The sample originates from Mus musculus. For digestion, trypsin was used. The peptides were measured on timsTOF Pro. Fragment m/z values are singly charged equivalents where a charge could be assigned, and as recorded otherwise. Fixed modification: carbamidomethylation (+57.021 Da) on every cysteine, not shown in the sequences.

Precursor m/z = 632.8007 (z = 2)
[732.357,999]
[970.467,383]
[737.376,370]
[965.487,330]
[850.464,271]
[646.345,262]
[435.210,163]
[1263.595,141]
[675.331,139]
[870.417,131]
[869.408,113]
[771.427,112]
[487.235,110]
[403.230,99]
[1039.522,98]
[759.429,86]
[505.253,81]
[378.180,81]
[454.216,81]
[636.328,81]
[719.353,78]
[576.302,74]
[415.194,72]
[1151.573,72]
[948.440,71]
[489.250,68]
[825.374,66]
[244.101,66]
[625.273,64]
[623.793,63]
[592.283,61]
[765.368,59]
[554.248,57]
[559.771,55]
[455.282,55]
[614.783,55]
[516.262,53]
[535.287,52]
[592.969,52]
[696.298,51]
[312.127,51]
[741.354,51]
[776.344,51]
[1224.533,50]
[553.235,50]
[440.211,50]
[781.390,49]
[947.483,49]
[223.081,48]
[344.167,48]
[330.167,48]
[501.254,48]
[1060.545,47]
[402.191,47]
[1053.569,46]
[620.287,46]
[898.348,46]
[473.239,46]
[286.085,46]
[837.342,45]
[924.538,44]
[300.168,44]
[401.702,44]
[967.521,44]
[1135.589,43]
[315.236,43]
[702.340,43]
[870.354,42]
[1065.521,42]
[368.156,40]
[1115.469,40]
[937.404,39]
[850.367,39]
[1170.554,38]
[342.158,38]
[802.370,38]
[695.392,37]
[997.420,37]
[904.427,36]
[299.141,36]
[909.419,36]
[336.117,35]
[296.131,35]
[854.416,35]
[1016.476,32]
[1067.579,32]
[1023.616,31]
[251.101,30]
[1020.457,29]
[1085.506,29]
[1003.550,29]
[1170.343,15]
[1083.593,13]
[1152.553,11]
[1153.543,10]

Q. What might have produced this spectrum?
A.
1) FFTHGWAGWR: 0.99

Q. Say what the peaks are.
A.
489.250 → y4
675.331 → y5
732.357 → y6
869.408 → y7
435.210 → y7++
970.467 → y8
776.344 → b6
904.427 → b8
344.167 → y2-NH3
378.180 → b3-H2O
415.194 → b7-H2O++
623.793 → p-H2O++

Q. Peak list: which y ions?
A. y4, y5, y6, y7 and y8.